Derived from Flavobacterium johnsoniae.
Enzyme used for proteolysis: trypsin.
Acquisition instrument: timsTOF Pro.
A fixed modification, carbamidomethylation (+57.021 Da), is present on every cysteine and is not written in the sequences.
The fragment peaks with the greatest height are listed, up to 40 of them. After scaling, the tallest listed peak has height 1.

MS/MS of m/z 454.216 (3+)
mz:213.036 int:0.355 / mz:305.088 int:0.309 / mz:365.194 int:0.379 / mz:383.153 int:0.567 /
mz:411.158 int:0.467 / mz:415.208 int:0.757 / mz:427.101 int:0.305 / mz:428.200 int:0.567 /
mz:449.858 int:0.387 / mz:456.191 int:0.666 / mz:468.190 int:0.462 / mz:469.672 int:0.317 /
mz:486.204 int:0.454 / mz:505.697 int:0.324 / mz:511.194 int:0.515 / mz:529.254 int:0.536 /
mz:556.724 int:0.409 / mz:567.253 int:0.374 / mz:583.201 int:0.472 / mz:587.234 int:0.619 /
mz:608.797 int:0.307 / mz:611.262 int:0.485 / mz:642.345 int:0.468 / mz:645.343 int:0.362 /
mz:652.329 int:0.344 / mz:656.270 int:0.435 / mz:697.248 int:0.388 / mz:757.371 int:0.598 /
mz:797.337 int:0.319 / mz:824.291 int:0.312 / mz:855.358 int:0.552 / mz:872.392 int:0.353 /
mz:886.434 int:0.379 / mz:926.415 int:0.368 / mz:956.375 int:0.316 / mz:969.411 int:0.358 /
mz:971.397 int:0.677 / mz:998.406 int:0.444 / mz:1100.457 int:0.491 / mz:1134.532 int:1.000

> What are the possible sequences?
FLNNDDLNHMK
Reliability: 99%

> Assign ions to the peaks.
y3 +HMK (415.21) | y4 +N (529.25) | y5 +L (642.35) | y6 +D (757.37) | y7 +D (872.39) | y9 +NN (1100.46) | y7-17 (855.36) | y8-17 (969.41) | internal LNH (365.19)

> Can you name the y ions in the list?
y3, y4, y5, y6, y7 and y9.

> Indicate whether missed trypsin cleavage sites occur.
No.